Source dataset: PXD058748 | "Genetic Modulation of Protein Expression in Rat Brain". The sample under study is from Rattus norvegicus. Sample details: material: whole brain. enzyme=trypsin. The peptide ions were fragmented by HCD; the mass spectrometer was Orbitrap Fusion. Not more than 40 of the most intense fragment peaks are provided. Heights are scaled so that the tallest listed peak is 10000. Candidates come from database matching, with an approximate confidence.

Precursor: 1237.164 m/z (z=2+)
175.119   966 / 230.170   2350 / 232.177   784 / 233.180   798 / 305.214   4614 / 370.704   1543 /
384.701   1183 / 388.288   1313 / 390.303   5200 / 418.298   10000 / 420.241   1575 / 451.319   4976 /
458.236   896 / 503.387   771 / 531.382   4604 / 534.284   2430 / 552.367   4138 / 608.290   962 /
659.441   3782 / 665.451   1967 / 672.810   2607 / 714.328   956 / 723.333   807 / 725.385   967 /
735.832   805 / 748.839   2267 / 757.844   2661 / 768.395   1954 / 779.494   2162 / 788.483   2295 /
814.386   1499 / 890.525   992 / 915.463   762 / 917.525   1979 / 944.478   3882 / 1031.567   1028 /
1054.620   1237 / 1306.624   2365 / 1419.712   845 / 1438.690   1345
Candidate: [TMTpro]-LLQEENC[Carbamidomethyl]DIFQNLTK[TMTpro] 99%
Modified residues: a TMTpro tag on the N-terminus, carbamidomethylation on C7 and a TMTpro tag on K15; Monoisotopic mass: 2472.3180 Da; Intensity explained: 60%; Bond coverage: 12 of 14; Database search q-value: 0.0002; Measured neutral mass: 2472.313 Da
Peak assignments:
- 451.32: y1
- 552.37: y2
- 665.45: y3
- 779.49: y4
- 1054.62: y6
- 418.30: b1
- 531.38: b2
- 659.44: b3
- 788.48: b4
- 917.53: b5
- 1031.57: b6
- 1306.62: b8
- 1419.71: b9
- 890.53: y5-NH3
- 390.30: a1
- 503.39: a2
- 305.21: tag ion